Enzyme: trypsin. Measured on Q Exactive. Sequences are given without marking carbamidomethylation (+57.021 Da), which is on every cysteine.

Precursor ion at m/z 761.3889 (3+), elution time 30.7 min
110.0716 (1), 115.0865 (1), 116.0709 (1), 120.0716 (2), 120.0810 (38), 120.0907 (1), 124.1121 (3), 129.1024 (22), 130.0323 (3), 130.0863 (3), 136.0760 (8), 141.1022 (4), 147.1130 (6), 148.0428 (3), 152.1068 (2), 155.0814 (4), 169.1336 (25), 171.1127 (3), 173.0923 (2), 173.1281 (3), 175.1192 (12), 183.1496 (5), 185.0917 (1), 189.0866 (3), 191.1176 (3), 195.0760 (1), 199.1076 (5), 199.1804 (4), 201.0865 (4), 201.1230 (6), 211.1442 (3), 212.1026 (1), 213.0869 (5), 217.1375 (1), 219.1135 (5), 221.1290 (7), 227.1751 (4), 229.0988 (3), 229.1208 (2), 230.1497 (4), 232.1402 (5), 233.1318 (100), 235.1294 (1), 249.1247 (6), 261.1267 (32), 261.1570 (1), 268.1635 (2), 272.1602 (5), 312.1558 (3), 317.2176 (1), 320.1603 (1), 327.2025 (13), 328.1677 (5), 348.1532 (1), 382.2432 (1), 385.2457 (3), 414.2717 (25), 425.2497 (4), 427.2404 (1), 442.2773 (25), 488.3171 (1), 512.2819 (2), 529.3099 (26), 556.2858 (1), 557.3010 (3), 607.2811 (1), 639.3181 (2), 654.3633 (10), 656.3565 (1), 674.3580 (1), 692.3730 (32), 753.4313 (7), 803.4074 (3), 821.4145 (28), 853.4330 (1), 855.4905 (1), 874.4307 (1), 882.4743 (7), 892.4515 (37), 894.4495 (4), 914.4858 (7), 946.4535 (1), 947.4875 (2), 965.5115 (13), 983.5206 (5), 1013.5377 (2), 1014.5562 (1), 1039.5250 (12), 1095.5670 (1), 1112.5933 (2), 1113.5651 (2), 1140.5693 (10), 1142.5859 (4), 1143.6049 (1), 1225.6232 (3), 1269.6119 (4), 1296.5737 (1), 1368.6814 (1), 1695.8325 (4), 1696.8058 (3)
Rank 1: M(+15.99)IPTKPMVVETFAEYSPLGR
Probability: 98%
Alternative assignments: none found
Calculated monoisotopic mass: 2281.1487 Da
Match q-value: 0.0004
Precursor neutral mass: 2281.145 Da
Order not fixed by the main ion series: M1-I2, P3-K5, P6-V8, P17-L18
Fragment assignments: 175.1192 y1, 232.1402 y2, 442.2773 y4, 529.3099 y5, 692.3730 y6, 821.4145 y7, 892.4515 y8, 1039.5250 y9, 1140.5693 y10, 1269.6119 y11, 1368.6814 y12, 1695.8325 y15, 261.1267 b2, 914.4858 b8, 1142.5859 b10, 425.2497 y4-NH3, 512.2819 y5-NH3, 674.3580 y6-H2O, 803.4074 y7-H2O, 1225.6232 b11-H2O, 233.1318 a2, 171.1127 int LG, 173.0923 int AE-CO, 183.1496 int IP-CO, 185.0917 int SP, 191.1176 int FA-CO, 199.1076 int PT, 201.0865 int AE, 211.1442 int IP, 219.1135 int FA, 221.1290 int TF-CO, 229.0988 int PM, 230.1497 int TK, 249.1247 int TF, 268.1635 int PLG, 320.1603 int TFA, 327.2025 int PTK, 328.1677 int PMV, 348.1532 int FAE, 427.2404 int PMVV, 654.3633 int PTKPMV, 120.0810 imm F, 136.0760 imm Y